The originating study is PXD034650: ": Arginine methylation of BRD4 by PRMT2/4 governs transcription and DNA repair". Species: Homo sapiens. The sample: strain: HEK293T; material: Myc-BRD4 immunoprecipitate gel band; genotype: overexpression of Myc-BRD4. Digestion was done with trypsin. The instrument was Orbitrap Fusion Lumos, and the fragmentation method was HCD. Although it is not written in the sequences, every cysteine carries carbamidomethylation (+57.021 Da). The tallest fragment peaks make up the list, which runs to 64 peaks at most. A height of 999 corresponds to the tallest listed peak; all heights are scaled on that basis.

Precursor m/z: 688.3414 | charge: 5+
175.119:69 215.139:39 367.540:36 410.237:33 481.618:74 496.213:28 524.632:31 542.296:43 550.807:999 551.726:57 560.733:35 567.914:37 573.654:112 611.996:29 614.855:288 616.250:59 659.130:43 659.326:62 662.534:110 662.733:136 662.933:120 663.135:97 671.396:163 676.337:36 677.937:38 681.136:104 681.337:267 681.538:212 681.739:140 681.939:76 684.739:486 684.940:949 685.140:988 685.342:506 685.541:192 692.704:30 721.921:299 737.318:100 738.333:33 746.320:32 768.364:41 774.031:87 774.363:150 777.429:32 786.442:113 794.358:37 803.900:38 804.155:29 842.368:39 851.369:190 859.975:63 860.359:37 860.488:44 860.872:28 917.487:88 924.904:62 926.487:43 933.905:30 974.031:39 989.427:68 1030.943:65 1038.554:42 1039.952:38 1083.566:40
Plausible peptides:
* EPSLKNSNPDEIEIDFETLKPSTLRELER and a calcium ion in place of two protons (+37.947 Da), position not fixed by the fragments | low, 40%
Precursor neutral mass: 3436.671 Da
Peak annotations: y9(2+) at 550.807 | parent-NH3(5+) iso1 at 685.140 | parent-NH3(5+) at 684.940 | parent-NH3(5+) iso2 at 685.342 | parent-H2O(5+) at 684.739 | y12(2+) at 721.921 | y10(2+) at 614.855 | parent-NH3(5+) iso3 at 685.541 | b15-H2O(2+) at 851.369 | y11(2+) at 671.396 | y28(5+) iso1 at 662.733 | y28(5+) iso2 at 662.933 | y13(2+) at 786.442 | y14(3+) at 573.654 | y28(5+) at 662.534 | b13-H2O(2+) at 737.318 | y28(5+) iso3 at 663.135 | y15(2+) at 917.487 | y12(3+) at 481.618 | y1 at 175.119 | b17-H2O(2+) at 989.427 | y14(2+) at 859.975 | b16-H2O(2+) at 924.904 | b11-H2O(2+) at 616.250 | b10-H2O(2+) at 551.726 | y9-NH3(2+) at 542.296 | y17(2+) at 1038.554 | int. TL at 215.139 | y16(2+) at 974.031 | b18-H2O(2+) at 1039.952 | y9(3+) at 367.540 | b10(2+) at 560.733 | y10(3+) at 410.237 | b13(2+) at 746.320 | y13-H2O(2+) at 777.429 | y13(3+) at 524.632 | y17(3+) at 692.704 | b16(2+) at 933.905 | y15(3+) at 611.996